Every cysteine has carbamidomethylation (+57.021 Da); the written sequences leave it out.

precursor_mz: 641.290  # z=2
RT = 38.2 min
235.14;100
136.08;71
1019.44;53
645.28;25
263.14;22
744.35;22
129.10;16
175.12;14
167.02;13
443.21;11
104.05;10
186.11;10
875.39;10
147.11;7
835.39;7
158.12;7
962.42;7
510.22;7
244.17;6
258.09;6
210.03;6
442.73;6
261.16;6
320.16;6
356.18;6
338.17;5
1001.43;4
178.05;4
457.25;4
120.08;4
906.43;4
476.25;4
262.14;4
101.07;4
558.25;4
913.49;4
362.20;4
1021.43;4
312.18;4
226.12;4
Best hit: YVGSMVSDMHR 0.99
PTMs: none
Calculated mass: 1280.5642 Da
Share of listed intensity explained: 72%
Cleavages seen: 9 of 10
Protein: fructose-bisphosphatase (PLOB_00000866, A0ABN8N9A2)
Location: 245-255
Order not shown by the fragments: Y1-V2
Peak annotations:
| m/z | ion |
|---|---|
| 175.12 | y1 |
| 312.18 | y2 |
| 443.21 | y3 |
| 558.25 | y4 |
| 645.28 | y5 |
| 744.35 | y6 |
| 875.39 | y7 |
| 962.42 | y8 |
| 1019.44 | y9 |
| 510.22 | y9 2+ |
| 263.14 | b2 |
| 320.16 | b3 |
| 1001.43 | y9-H2O |
| 235.14 | a2 |
| 104.05 | immonium M |
| 136.08 | immonium Y |

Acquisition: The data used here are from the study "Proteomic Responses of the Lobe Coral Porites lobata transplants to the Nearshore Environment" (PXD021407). The sample under study is from Porites lobata. The sample: material: coral fragment; extract: host S9 post-mitochondrial protein fraction, tryptic digest. Proteins were cut into peptides with trypsin. Fragmentation by HCD; spectra measured on Q Exactive.